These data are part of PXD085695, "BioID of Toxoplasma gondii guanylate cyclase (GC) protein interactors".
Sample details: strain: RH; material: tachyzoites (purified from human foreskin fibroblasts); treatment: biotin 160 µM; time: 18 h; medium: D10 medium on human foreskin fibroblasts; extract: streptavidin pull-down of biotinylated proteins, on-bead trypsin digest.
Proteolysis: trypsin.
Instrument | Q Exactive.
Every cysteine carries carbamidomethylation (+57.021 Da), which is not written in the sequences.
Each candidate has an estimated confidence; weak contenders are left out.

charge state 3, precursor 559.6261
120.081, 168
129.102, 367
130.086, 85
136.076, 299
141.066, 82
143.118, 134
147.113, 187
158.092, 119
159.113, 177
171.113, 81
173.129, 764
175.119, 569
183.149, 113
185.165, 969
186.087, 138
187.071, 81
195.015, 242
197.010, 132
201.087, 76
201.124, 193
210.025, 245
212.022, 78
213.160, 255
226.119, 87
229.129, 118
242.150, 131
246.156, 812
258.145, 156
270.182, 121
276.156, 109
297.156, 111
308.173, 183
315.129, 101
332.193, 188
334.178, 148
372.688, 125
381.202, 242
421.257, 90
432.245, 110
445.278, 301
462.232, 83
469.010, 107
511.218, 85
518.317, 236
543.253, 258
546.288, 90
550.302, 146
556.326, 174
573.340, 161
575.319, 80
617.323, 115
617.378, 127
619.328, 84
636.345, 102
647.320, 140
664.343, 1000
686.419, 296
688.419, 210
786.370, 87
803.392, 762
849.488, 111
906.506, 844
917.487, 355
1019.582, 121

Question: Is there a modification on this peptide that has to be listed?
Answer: No, none.

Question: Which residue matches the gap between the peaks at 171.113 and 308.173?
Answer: A residue mass of 137.059, that of histidine (H), matches the observed gap of 137.060.

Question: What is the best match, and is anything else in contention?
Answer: GLHLENPLGEANGVEK (99%)

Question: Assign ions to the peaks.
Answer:
  664.343 b6
  803.392 y8
  129.102 y1-H2O
  381.202 b7++
  147.113 y1
  308.173 b3
  258.145 y2-H2O
  550.302 b5
  647.320 b6-NH3
  143.118 a2
  372.688 b7-NH3++
  617.323 y6
  432.245 y4
  276.156 y2
  636.345 a6
  315.129 internal EAN
  421.257 b4
  546.288 y5
  786.370 y8-NH3
  130.086 y1-NH3
  171.113 b2
Probably co-isolated: VLGYIQLGQK (2+), giving b2 213.160, b3 270.182, y3 332.193, y4 445.278, y5 573.340, y6 686.419, y7 849.488, y8 906.506